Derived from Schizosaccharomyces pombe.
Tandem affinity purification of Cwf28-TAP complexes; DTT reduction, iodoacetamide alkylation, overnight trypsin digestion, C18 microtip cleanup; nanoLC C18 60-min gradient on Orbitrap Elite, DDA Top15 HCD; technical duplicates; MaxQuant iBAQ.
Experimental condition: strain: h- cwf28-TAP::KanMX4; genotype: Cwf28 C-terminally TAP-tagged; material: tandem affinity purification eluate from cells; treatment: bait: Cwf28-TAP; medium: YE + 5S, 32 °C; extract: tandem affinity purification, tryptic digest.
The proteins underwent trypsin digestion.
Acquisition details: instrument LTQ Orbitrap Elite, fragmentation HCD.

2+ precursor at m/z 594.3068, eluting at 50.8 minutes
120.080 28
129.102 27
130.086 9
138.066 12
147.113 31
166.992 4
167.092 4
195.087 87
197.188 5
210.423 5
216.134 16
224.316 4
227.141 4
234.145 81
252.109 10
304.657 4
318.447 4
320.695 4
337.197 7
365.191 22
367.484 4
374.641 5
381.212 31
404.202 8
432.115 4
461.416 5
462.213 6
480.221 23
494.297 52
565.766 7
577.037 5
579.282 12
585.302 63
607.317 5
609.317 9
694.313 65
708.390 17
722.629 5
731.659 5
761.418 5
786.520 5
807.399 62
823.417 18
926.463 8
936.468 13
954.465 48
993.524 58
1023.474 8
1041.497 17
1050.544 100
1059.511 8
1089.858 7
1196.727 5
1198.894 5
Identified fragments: y1 +K at 147.113; y2 +S at 234.145; y3 +F at 381.212; y4 +L at 494.297; y5 +D at 609.317; y6 +V at 708.390; y7 +D at 823.417; y9 +GI at 993.524; y10 +G at 1050.544; b2 +HG at 195.087; b3 +G at 252.109; b4 +I at 365.191; b5 +D at 480.221; b6 +V at 579.282; b7 +D at 694.313; b8 +L at 807.399; b8++ at 404.202; b9 +F at 954.465; b10 +S at 1041.497; y1-H2O at 129.102; y1-NH3 at 130.086; y2-H2O at 216.134; b5-H2O at 462.213; a2 at 167.092; a4 at 337.197; p-H2O++ at 585.302; imm F at 120.080
Match: HGGIDVDLFSK (high)
Modified residues: none
Calculated mass: 1186.5982 Da
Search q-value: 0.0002
From protein: Pre-mRNA-splicing factor cwf10 (cwf10, O94316)
Location: 343-353
Protein's organism: Schizosaccharomyces pombe
Precursor neutral mass: 1186.599 Da